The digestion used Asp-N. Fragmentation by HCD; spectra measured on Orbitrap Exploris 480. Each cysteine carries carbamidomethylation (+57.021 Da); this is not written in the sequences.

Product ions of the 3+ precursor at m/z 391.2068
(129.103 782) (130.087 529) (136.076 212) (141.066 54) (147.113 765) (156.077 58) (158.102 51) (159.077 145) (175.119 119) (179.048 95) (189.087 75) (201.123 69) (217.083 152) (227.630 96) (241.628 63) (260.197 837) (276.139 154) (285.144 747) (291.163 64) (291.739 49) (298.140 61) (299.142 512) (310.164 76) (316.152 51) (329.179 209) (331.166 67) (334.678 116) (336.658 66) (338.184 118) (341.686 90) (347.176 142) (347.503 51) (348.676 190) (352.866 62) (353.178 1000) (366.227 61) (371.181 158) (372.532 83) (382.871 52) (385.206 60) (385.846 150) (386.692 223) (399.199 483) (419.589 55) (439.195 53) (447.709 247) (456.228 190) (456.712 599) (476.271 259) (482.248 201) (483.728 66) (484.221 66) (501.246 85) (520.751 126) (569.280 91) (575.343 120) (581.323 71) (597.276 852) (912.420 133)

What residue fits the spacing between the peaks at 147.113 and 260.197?
For a gap of 113.084, the match is leucine or isoleucine (L/I), with residue mass 113.084.

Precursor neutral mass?
M = (m/z − 1.00728) × 3 = 1170.599 Da.

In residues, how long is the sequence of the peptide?
10 amino acid residues.

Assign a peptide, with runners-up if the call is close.
1) DTRSHVTDIK [firm]

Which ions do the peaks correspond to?
y1-H2O at 129.10, y1-NH3 at 130.09, y1 at 147.11, a2 at 189.09, VT internal at 201.12, b2 at 217.08, y2 at 260.20, VTD-H2O internal at 298.14, b5^2+ at 299.14, VTD internal at 316.15, HVT internal at 338.18, b6^2+ at 348.68, y9^3+ at 352.87, prec-H2O^3+ at 385.21, b7^2+ at 399.20, b8-H2O^2+ at 447.71, b8^2+ at 456.71, y4 at 476.27, TRSH internal at 482.25, a5 at 569.28, y5 at 575.34, b5 at 597.28, b8 at 912.42